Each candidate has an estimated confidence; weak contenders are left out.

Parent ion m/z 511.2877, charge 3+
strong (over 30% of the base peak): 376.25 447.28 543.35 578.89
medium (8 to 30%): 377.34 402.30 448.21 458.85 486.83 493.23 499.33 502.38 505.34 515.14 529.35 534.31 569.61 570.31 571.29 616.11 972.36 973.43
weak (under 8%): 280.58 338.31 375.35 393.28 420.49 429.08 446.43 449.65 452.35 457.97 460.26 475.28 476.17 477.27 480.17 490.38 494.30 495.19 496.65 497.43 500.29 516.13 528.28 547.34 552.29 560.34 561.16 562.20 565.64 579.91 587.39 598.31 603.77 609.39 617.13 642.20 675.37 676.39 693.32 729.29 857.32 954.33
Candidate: EGSQLTLQDLAK[TMT6plex], almost certain, 99%
Modified residues: a TMT 6/10/11-plex tag on K12; Chemical formula: C63[13C]4H115N16[15N]O23; Explained intensity: 68%; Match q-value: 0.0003; Order not fixed by the main ion series: E1-L5
Explained peaks: 376.25 y1, 447.28 y2, 560.34 y3, 675.37 y4, 458.85 y6(2+), 515.14 b5, 616.11 b6, 729.29 b7, 857.32 b8, 972.36 b9, 486.83 b9(2+), 543.35 b10(2+), 578.89 b11(2+), 534.31 b10-18(2+), 402.30 y5(2+) or b4, 505.34 prec-18(3+), 377.34 y1 isotope, 448.21 y2 isotope, 516.13 b5 isotope, 561.16 y3 isotope, 617.13 b6 isotope, 676.39 y4 isotope, 973.43 b9 isotope

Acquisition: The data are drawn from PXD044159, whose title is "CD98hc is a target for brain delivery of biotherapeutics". The origin of the sample is Homo sapiens. The protein sample was treated with trypsin for digestion. These are CID spectra acquired on Orbitrap Fusion. The fragment scans are low resolution (about ±0.5 m/z).